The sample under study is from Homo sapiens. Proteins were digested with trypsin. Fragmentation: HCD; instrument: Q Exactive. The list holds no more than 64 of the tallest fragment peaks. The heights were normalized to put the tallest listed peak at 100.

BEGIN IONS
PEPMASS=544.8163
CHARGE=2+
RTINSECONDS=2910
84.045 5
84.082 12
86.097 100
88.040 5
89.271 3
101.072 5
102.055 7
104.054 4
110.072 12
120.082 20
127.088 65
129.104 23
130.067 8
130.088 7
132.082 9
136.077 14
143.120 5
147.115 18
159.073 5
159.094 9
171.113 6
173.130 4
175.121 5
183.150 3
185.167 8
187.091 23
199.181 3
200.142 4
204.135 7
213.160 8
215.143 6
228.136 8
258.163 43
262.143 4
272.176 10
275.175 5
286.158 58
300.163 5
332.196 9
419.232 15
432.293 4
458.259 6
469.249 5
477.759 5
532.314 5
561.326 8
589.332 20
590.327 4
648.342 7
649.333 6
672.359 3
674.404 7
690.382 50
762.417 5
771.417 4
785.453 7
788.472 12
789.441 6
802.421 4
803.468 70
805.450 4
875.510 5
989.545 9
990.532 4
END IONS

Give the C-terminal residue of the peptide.
That is lysine (K).

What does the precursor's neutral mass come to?
(m/z − 1.00728) × 2 = 1087.618 Da.

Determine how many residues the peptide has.
Peptide length = 11 residues.

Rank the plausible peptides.
VWLTGLSGAGK
Est. probability: 0.99

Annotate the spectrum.
84.08 imm. K-NH3, 86.10 imm. L/I, 129.10 y1-H2O, 130.09 y1-NH3, 143.12 int(GL-CO), 147.12 y1, 159.09 imm. W, 171.11 int(GL), 204.14 y2, 215.14 int(LT), 258.16 a2, 275.18 y3, 286.16 b2, 332.20 y4, 419.23 y5, 532.31 y6, 589.33 y7, 672.36 y8-H2O, 690.38 y8, 785.45 y9-H2O, 803.47 y9, 989.55 y10